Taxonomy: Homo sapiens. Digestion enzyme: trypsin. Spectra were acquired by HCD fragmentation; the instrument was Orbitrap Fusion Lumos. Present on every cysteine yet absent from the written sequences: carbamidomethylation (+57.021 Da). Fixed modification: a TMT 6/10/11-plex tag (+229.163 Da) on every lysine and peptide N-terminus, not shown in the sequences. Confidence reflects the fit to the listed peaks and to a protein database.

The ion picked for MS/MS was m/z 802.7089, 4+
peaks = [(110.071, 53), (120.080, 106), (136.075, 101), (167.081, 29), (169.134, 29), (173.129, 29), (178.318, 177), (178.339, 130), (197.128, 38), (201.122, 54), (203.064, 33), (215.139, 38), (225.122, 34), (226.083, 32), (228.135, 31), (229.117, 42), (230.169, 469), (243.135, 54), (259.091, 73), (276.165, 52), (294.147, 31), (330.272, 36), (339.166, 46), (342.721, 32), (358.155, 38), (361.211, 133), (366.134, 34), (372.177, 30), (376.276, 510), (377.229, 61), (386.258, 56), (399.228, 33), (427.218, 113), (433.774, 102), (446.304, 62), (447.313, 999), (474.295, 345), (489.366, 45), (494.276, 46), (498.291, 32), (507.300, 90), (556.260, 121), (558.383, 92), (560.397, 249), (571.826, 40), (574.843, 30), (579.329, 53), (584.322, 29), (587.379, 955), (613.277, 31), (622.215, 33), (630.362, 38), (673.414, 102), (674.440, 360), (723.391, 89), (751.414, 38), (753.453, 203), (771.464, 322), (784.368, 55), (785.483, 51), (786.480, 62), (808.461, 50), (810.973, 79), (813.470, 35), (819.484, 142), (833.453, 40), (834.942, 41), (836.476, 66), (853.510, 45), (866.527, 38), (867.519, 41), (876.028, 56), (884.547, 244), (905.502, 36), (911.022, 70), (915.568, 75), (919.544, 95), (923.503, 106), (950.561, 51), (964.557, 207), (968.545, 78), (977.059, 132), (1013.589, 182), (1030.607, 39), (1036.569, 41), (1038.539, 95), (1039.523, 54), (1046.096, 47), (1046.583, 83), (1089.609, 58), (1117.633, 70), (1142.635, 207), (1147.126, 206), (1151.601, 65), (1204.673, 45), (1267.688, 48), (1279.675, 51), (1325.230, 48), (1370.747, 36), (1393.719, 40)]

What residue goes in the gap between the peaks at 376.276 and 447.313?
The residue matching the gap of 71.037 is alanine (A), residue mass 71.037.

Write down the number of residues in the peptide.
22 residues.

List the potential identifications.
MIIPSLEELDSLKYSDLQNLAK - confident, 99%

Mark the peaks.
y2 447.313
b3 587.379
y1 376.276
intact tag 230.169
y4 674.440
b2 474.295
b5 771.464
y3 560.397
b6 884.547
b13²⁺ 964.557
b8 1142.635
b16²⁺ 1147.126
b5-H2O 753.453
b7 1013.589
y10²⁺ 819.484
b1 361.211
y13²⁺ 977.059
int PSLEE 556.260
int PSLE 427.218
Imm-Y 136.075
y12²⁺ 919.544
int SLK 558.383
y7-NH3²⁺ 507.300
int KYSD 723.391
y10-NH3²⁺ 810.973
y13-NH3²⁺ 968.545
int EE 259.091
y8 1117.633
y12-NH3²⁺ 911.022
a2 446.304
b15²⁺ 1089.609
y11²⁺ 876.028
int LE 243.135
int SL 201.122
b18²⁺ 1267.688
b14²⁺ 1046.096
int LD 229.117
y11-NH3²⁺ 867.519
y7 1030.607
int LE-CO 215.139
b10 1370.747
int LE-H2O 225.122
int DS 203.064
int NL 228.135
int LEE 372.177
int SL-CO 173.129

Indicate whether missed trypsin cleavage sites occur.
The sequence shows 1: after K13.

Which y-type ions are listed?
y1, y2, y3, y4, y7, y8, y10, y11, y12 and y13.

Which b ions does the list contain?
b1, b2, b3, b5, b6, b7, b8, b10, b13, b14, b15, b16 and b18.

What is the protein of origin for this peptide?
Nucleolar and spindle-associated protein 1 (NUSAP1, Q9BXS6), residues 1 to 22.